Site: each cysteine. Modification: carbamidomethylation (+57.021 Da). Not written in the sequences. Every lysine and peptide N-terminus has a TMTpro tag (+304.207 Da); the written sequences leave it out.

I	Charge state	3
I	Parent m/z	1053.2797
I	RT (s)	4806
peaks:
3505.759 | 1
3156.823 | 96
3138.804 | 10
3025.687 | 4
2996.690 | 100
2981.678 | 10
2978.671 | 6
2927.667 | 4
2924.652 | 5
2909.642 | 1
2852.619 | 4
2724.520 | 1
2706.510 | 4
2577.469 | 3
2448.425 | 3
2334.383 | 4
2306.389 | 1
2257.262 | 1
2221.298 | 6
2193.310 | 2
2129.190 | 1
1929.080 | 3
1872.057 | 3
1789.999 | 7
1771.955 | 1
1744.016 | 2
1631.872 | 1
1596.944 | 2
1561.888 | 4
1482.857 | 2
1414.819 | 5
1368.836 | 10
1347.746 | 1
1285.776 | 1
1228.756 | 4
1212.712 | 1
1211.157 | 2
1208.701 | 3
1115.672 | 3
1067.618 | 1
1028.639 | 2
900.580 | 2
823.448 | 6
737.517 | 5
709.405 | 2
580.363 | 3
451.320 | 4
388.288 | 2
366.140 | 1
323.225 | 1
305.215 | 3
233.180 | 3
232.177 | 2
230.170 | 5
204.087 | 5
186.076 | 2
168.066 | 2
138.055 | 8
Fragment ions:
  305.22 whole tag
  451.32 y1
  580.36 y2
  709.41 y3
  737.52 b1
  823.45 y4
  900.58 b2
  1028.64 b4
  1115.67 b5
  1211.16 y16++
  1228.76 b6
  1285.78 b7
  1368.84 y6
  1414.82 b8
  1561.89 b9
  1596.94 y8
  1744.02 y9
  1790.00 b11
Likeliest peptide: KYGASIGEFIDKLNEEK
Confidence in the match: high, 99%
Mods: only the fixed ones | Chemical formula: C119[13C]28H237N25[15N]8O41 | Calculated monoisotopic mass: 3156.8177 Da | Matched intensity: 18% | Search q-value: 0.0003 | Source protein: ATP synthase peripheral stalk subunit b, mitochondrial (Atp5pb, P19511) | Residues: 115-131 | Precursor neutral mass: 3156.817 Da

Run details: The sample was taken from Rattus norvegicus. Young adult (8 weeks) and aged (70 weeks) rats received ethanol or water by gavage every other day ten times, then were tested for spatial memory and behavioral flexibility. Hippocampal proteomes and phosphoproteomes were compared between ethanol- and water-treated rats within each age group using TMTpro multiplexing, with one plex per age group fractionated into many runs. For digestion, trypsin was used. Acquired on Q Exactive HF.